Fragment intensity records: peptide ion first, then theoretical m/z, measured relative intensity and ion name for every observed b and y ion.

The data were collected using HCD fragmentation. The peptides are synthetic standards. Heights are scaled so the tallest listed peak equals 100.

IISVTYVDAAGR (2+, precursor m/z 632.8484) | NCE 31
[
175.12 <3> = y1
227.18 <31> = b2
232.14 <2> = y2
303.18 <2> = y3
314.21 <14> = b3
374.21 <16> = y4
413.28 <1> = b4
426.71 <2> = y8^2+
489.24 <13> = y5
514.32 <2> = b5
588.31 <22> = y6
751.37 <30> = y7
852.42 <58> = y8
951.49 <13> = y9
1038.52 <100> = y10
1151.61 <6> = y11
]

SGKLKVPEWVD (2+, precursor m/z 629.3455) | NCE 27
[
134.04 <8> = y1
145.06 <2> = b2
233.11 <32> = y2
273.16 <8> = b3
386.24 <14> = b4
419.19 <6> = y3
513.29 <70> = b9^2+
514.33 <8> = b5
557.32 <5> = y9^2+
562.83 <100> = b10^2+
585.83 <2> = y10^2+
613.40 <42> = b6
645.29 <24> = y5
744.36 <8> = y6
839.50 <12> = b8
872.45 <8> = y7
985.54 <9> = y8
1025.58 <34> = b9
]

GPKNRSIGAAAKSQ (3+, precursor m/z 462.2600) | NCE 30
[
147.08 <100> = y1
155.08 <37> = b2
234.11 <95> = y2
252.64 <7> = y5^2+
277.16 <15> = b5^2+
283.18 <7> = b3
288.16 <3> = y6^2+
316.67 <2> = y7^2+
320.68 <26> = b6^2+
362.20 <28> = y3
377.22 <59> = b7^2+
397.22 <5> = b4
405.73 <15> = b8^2+
433.24 <31> = y4
441.25 <38> = b9^2+
476.77 <50> = b10^2+
494.78 <8> = y10^2+
504.28 <33> = y5
512.29 <60> = b11^2+
551.80 <52> = y11^2+
553.32 <2> = b5
575.31 <10> = y6
576.34 <28> = b12^2+
615.85 <61> = y12^2+
619.85 <31> = b13^2+
632.34 <38> = y7
640.35 <4> = b6
664.38 <1> = y13^2+
745.42 <2> = y8
753.44 <7> = b7
810.46 <3> = b8
832.45 <2> = y9
881.50 <5> = b9
952.53 <8> = b10
1023.57 <22> = b11
]

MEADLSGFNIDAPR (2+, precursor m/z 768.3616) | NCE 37
[
175.12 <18> = y1
261.09 <75> = b2
272.17 <28> = y2
332.13 <16> = b3
343.21 <100> = y3
447.15 <19> = b4
458.24 <16> = y4
571.32 <9> = y5
685.36 <19> = y6
832.43 <12> = y7
889.45 <51> = y8
976.48 <81> = y9
1089.57 <26> = y10
1204.60 <15> = y11
1275.63 <17> = y12
1404.68 <2> = y13
]

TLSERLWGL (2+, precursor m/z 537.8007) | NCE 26
[
132.10 <6> = y1
189.12 <12> = y2
215.14 <25> = b2
294.16 <1> = b5^2+
302.17 <1> = b3
375.20 <3> = y3
430.73 <2> = y7^2+
443.74 <1> = b7^2+
472.25 <3> = b8^2+
487.28 <3> = y8^2+
587.31 <2> = b5
644.39 <2> = y5
700.40 <7> = b6
773.43 <5> = y6
860.46 <100> = y7
886.48 <14> = b7
943.50 <5> = b8
973.55 <3> = y8
]

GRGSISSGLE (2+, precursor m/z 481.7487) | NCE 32
[
148.06 <46> = y1
214.13 <1> = b2
261.14 <8> = y2
351.68 <2> = b8^2+
358.18 <2> = b4
471.27 <5> = b5
558.30 <7> = b6
645.33 <8> = b7
702.35 <100> = b8
815.44 <27> = b9
]

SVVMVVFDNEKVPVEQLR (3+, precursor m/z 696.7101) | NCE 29
[
175.12 <8> = y1
187.11 <61> = b2
286.18 <41> = b3
288.20 <2> = y2
371.22 <18> = y6^2+
416.26 <4> = y3
417.22 <16> = b4
516.29 <10> = b5
545.30 <8> = y4
606.34 <7> = y10^2+
615.35 <3> = b6
644.37 <4> = y5
663.85 <13> = y11^2+
674.35 <3> = b12^2+
737.39 <52> = y12^2+
741.43 <99> = y6
786.92 <100> = y13^2+
836.46 <94> = y14^2+
840.49 <19> = y7
901.98 <97> = y15^2+
951.51 <93> = y16^2+
957.51 <2> = b17^2+
968.59 <11> = y8
1097.63 <5> = y9
1211.67 <5> = y10
1326.70 <5> = y11
1347.70 <4> = b12
1473.77 <5> = y12
]

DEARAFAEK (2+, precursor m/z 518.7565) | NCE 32
[
147.11 <66> = y1
245.08 <16> = b2
276.16 <11> = y2
347.19 <12> = y3
396.72 <34> = y7^2+
461.24 <23> = y8^2+
472.22 <9> = b4
543.25 <7> = b5
565.30 <9> = y5
690.32 <34> = b6
761.36 <72> = b7
792.44 <16> = y7
890.40 <100> = b8
]